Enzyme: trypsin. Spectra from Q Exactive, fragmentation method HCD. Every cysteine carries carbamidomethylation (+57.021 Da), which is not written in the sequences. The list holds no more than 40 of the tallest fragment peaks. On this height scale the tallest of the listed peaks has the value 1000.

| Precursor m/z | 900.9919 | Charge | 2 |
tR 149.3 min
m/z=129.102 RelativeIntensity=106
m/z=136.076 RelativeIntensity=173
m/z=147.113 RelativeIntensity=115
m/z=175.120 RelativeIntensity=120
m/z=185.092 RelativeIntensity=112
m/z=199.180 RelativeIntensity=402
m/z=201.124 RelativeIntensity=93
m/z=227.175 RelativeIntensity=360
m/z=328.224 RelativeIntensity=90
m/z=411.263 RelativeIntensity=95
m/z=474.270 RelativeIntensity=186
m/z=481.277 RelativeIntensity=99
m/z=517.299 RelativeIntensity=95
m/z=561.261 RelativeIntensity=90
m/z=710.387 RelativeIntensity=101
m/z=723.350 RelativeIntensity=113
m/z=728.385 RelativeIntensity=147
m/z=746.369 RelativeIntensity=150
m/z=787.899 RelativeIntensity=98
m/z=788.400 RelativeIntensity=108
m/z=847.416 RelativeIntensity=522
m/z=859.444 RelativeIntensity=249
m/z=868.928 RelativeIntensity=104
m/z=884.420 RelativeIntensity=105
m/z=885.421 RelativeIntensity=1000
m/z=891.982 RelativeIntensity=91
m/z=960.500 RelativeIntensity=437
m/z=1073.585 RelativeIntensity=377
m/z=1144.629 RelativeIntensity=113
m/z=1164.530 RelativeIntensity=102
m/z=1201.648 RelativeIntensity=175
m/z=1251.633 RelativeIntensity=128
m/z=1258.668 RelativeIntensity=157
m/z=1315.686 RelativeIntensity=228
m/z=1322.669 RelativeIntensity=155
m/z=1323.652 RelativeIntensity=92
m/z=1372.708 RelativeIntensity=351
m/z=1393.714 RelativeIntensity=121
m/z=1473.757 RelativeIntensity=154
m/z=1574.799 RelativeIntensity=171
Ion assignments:
- 129.102: y1-H2O
- 147.113: y1
- 199.180: a2
- 201.124: y2-NH3
- 227.175: b2
- 328.224: b3
- 411.263: b4-H2O
- 517.299: y5
- 710.387: b9-H2O
- 746.369: y7
- 787.899: y17^2
- 788.400: y17^2 13C
- 847.416: y8
- 891.982: parent-H2O^2
- 960.500: y9
- 1073.585: y10
- 1144.629: y11
- 1201.648: y12
- 1258.668: y13
- 1315.686: y14
- 1372.708: y15
- 1473.757: y16
- 1574.799: y17
Peptide: LITTGGGGALLTNDADLAK
Confidence in the match: near certain, 99%
Chemical formula: C77H133N21O28 | Matched intensity: 60% | Neutral mass: 1799.969 Da | Residues whose order the peaks leave open: N13-D14, A15-A18